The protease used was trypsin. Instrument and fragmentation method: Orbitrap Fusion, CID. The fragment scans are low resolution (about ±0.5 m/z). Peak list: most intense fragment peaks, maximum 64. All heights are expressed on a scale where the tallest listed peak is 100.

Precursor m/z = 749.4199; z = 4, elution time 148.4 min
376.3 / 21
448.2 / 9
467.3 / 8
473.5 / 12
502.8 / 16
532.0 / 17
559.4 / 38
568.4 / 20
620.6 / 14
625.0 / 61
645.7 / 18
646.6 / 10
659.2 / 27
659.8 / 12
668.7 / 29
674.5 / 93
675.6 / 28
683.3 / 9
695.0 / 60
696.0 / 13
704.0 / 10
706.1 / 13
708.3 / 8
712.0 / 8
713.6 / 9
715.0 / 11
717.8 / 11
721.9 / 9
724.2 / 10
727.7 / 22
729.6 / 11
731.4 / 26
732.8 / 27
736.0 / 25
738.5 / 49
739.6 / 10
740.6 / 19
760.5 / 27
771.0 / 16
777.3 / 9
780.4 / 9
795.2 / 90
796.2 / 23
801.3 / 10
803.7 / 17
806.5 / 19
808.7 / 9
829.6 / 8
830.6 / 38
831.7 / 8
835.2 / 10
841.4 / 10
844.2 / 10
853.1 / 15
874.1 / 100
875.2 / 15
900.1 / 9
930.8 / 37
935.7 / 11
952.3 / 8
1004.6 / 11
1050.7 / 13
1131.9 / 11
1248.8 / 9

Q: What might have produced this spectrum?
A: {"[TMT6plex]-NFDSLESLISAIQGDIEEAK[TMT6plex]K[TMT6plex]": "almost certain, 99%"}

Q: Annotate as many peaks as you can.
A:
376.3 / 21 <y1>
448.2 / 9 <?>
467.3 / 8 <?>
473.5 / 12 <?>
502.8 / 16 <?>
532.0 / 17 <y5++>
559.4 / 38 <?>
568.4 / 20 <?>
620.6 / 14 <?>
625.0 / 61 <b9++>
645.7 / 18 <?>
646.6 / 10 <?>
659.2 / 27 <?>
659.8 / 12 <?>
668.7 / 29 <b10++>
674.5 / 93 <y8++>
675.6 / 28 <?>
683.3 / 9 <?>
695.0 / 60 <b11-H2O++>
696.0 / 13 <?>
704.0 / 10 <b11++>
706.1 / 13 <?>
708.3 / 8 <?>
712.0 / 8 <?>
713.6 / 9 <?>
715.0 / 11 <?>
717.8 / 11 <?>
721.9 / 9 <?>
724.2 / 10 <?>
727.7 / 22 <?>
729.6 / 11 <?>
731.4 / 26 <?>
732.8 / 27 <?>
736.0 / 25 <?>
738.5 / 49 <y9++>
739.6 / 10 <?>
740.6 / 19 <?>
760.5 / 27 <b12++>
771.0 / 16 <?>
777.3 / 9 <?>
780.4 / 9 <?>
795.2 / 90 <y10++>
796.2 / 23 <?>
801.3 / 10 <?>
803.7 / 17 <?>
806.5 / 19 <b5>
808.7 / 9 <?>
829.6 / 8 <?>
830.6 / 38 <y11++>
831.7 / 8 <?>
835.2 / 10 <?>
841.4 / 10 <?>
844.2 / 10 <?>
853.1 / 15 <b14++>
874.1 / 100 <y12++>
875.2 / 15 <?>
900.1 / 9 <?>
930.8 / 37 <y13++>
935.7 / 11 <b6>
952.3 / 8 <?>
1004.6 / 11 <b7-H2O>
1050.7 / 13 <?>
1131.9 / 11 <?>
1248.8 / 9 <b9>

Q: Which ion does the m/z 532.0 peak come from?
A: m/z 532.0 is labelled y5++, which refers to the last 5 residues (EEAKK), charge 2+.